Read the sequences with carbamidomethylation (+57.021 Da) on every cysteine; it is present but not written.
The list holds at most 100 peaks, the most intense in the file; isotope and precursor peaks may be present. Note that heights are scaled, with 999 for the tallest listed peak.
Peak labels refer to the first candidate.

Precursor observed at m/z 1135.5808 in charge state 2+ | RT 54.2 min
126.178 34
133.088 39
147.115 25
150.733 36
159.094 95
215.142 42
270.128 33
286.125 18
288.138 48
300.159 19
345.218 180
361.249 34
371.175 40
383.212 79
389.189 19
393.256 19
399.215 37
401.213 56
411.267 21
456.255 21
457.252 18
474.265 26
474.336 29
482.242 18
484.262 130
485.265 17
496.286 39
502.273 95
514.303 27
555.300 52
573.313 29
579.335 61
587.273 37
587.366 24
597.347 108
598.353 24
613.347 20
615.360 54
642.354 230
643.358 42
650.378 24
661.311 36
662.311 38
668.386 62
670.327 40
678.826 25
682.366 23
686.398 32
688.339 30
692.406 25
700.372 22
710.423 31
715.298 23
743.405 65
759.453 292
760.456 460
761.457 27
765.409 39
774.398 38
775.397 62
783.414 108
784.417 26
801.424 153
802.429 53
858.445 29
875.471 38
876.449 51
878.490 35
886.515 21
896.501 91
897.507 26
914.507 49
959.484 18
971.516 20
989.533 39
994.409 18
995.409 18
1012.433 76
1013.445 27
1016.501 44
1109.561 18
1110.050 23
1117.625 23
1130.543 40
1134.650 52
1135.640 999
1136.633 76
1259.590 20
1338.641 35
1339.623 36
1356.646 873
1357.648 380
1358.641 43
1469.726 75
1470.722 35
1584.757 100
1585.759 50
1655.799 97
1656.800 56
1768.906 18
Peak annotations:
1356.646	y13
1357.648	y13 isotope
642.354	y6
345.218	y3
801.424	b7
484.262	b4-H2O
783.414	b7-H2O
597.347	b5-H2O
1584.757	y15
1655.799	y16
159.094	immonium W
502.273	b4
896.501	b8-H2O
383.212	b3-H2O
1469.726	y14
743.405	y7
668.386	b6-H2O
1656.800	y16 isotope
615.360	b5
802.429	b7 isotope
1585.759	y15 isotope
914.507	b8
288.138	int(TW)
1016.501	y10
1358.641	y13 2nd isotope
215.142	b2
643.358	y6 isotope
371.175	int(TWT-H2O)
1130.543	y11
1339.623	y13-NH3
1470.722	y14 isotope
1338.641	y13-H2O
270.128	int(TW-H2O)
686.398	b6
897.507	b8-H2O isotope
474.265	y4
784.417	b7-H2O isotope
678.826	y13^2+
147.115	y1
587.366	a5
598.353	b5-H2O isotope
456.255	y4-H2O
886.515	a8
1259.590	y12
300.159	int(LAD)
389.189	int(TWT)
959.484	y9
485.265	b4-H2O isotope
Match: LTWTLADIPENGSETPAEPTK (99%)
Modifications: none
Chemical formula: C100H156N24O36
Monoisotopic mass: 2269.1114 Da
Error: +15.7 ppm
Share of listed intensity explained: 54%
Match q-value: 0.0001
Source protein: WxL domain-containing protein (CKN69_03075, A0A2R8A4H6)
Precursor neutral mass: 2269.147 Da
Stretches of unproven order: L1-T2, W3-T4, S13-E14, P16-A17, P19-T20

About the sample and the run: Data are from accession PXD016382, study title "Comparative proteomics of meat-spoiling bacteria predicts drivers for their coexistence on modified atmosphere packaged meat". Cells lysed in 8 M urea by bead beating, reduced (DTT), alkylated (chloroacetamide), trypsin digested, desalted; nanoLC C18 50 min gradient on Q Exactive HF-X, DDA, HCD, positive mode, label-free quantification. Sample details: material: bacterial cells; medium: meat simulation medium; time: exponential growth phase. Enzymatic digestion was performed using trypsin. The instrument in this experiment was Q Exactive HF-X; ions were fragmented by HCD.